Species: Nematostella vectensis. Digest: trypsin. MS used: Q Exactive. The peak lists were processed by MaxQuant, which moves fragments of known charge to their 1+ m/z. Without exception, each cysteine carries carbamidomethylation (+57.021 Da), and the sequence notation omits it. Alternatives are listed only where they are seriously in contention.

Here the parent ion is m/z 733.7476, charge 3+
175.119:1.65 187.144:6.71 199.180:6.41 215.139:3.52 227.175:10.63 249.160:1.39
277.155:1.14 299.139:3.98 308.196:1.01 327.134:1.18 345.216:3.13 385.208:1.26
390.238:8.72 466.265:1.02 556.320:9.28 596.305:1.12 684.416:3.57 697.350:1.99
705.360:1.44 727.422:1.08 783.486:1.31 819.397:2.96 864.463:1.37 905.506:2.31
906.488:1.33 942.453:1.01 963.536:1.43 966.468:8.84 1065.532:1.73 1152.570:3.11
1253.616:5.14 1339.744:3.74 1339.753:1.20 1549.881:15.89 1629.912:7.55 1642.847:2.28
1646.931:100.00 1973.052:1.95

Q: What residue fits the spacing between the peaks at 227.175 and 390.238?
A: That is a gap of 163.063, so it matches tyrosine (Y) (residue mass 163.063).

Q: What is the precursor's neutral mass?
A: That works out to 2198.221 Da: (m/z − 1.00728) × 3.

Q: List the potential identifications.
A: ILYYPPITNNNLVKPGQVR (almost certain, 99%)

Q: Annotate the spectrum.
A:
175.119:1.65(y1) 187.144:6.71(int IT-CO) 199.180:6.41(a2) 215.139:3.52(int IT) 227.175:10.63(b2) 249.160:1.39(int LY-CO)
277.155:1.14(int LY) 299.139:3.98(int YY-CO) 308.196:1.01(int PPI) 327.134:1.18(int YY) 345.216:3.13(unknown) 385.208:1.26(unknown)
390.238:8.72(b3) 466.265:1.02(unknown) 556.320:9.28(y5) 596.305:1.12(unknown) 684.416:3.57(y6) 697.350:1.99(unknown)
705.360:1.44(unknown) 727.422:1.08(unknown) 783.486:1.31(y7) 819.397:2.96(unknown) 864.463:1.37(unknown) 905.506:2.31(y16++)
906.488:1.33(unknown) 942.453:1.01(unknown) 963.536:1.43(b17++) 966.468:8.84(unknown) 1065.532:1.73(unknown) 1152.570:3.11(unknown)
1253.616:5.14(unknown) 1339.744:3.74(y12) 1339.753:1.20(unknown) 1549.881:15.89(y14) 1629.912:7.55(y15-NH3) 1642.847:2.28(unknown)
1646.931:100.00(y15) 1973.052:1.95(y17)

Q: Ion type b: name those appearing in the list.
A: b2, b3 and b17.

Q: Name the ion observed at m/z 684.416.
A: The peak at m/z 684.416 is y6: the last 6 residues (KPGQVR), charge 1+.

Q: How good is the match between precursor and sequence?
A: Computed m/z 733.7477, giving -0.1 ppm error.

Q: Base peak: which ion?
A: Assignment for m/z 1646.931: y15, i.e. the last 15 residues (PPITNNNLVKPGQVR), charge 1+.